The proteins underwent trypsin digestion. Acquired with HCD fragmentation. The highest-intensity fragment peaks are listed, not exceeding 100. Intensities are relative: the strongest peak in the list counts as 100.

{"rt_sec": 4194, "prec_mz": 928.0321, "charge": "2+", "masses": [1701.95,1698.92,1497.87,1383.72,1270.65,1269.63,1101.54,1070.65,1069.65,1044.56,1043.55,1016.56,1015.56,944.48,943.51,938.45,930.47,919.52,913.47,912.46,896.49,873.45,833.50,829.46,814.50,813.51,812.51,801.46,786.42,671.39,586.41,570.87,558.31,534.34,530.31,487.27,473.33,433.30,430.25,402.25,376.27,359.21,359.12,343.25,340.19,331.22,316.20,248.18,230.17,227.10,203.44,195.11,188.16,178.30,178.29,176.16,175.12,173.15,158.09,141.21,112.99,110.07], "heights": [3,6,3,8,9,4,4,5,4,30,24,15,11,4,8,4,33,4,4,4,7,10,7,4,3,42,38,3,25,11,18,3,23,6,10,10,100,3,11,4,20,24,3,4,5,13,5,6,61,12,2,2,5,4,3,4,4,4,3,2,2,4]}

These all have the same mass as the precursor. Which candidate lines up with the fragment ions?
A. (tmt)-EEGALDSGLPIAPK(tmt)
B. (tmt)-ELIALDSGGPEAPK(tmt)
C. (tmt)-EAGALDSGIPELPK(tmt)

Answer: C, (tmt)-EAGALDSGIPELPK(tmt). The matched b and y ions number 4 for A, 3 for B and 14 for C.

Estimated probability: 0.99
Fragment assignments: 376.27 [y1], 473.33 [y2], 586.41 [y3], 812.51 [y5], 1069.65 [y8], 359.21 [b1], 430.25 [b2], 487.27 [b3], 558.31 [b4], 671.39 [b5], 786.42 [b6], 873.45 [b7], 930.47 [b8], 1043.55 [b9], 912.46 [b8-H2O], 331.22 [a1], 402.25 [a2], 530.31 [a4], 1015.56 [a9], 919.52 [parent-NH3 2+], 227.10 [internal PE], 340.19 [internal IPE], 230.17 [cleaved tag], 913.47 [b8-H2O 13C], 1044.56 [b9 13C], 1070.65 [y8 13C]